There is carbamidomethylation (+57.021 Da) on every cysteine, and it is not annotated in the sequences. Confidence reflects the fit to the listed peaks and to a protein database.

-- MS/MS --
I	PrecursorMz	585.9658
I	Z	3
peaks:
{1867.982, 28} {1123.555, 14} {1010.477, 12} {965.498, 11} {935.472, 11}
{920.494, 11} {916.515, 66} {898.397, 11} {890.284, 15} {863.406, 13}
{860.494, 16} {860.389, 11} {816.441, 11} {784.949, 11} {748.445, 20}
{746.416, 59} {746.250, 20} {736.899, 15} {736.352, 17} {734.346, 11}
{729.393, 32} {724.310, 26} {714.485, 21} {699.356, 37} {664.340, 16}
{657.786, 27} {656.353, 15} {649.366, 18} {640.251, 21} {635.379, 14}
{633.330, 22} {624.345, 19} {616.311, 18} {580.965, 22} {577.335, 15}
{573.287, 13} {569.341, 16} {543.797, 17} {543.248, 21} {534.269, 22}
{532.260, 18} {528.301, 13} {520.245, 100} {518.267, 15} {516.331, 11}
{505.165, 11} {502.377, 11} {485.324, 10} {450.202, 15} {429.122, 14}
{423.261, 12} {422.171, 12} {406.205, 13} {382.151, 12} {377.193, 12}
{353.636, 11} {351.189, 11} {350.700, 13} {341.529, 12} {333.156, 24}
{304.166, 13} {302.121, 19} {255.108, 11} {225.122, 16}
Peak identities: {"y4": 406.205, "y5 +N": 520.245, "y6 +I": 633.330, "y7 +L": 746.416, "y9 +GI": 916.515, "b3 +FGQ": 333.156, "b5 +FC": 640.251, "b9": 1010.477, "b10 +L": 1123.555, "y6-NH3": 616.311, "y7-NH3": 729.393}
Proposed sequence: FGQFCTVGILINSGSR
Estimated probability: 0.90
Lower-ranked matches: -
Modifications: only the fixed ones; Calculated mass: 1754.8774 Da; Precursor mass error: -1.0 ppm; Bonds covered: 7 of 15; Protein: Mitochondrial-processing peptidase subunit alpha (Pmpca, Q9DC61); Precursor neutral mass: 1754.876 Da; Stretches of unproven order: F1-Q3, F4-C5, T6-V7, G8-I9, S13-R16

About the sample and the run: Source species: Mus musculus. Sample conditions: treatment: proximity-dependent biotinylation of Lima1 interactors; extract: anti-biotin antibody enrichment of biotinylated peptides. Cleaved with trypsin. The spectra were recorded on timsTOF Pro. Multiply charged fragments may be listed at their singly charged m/z, since the data were charge-deconvoluted.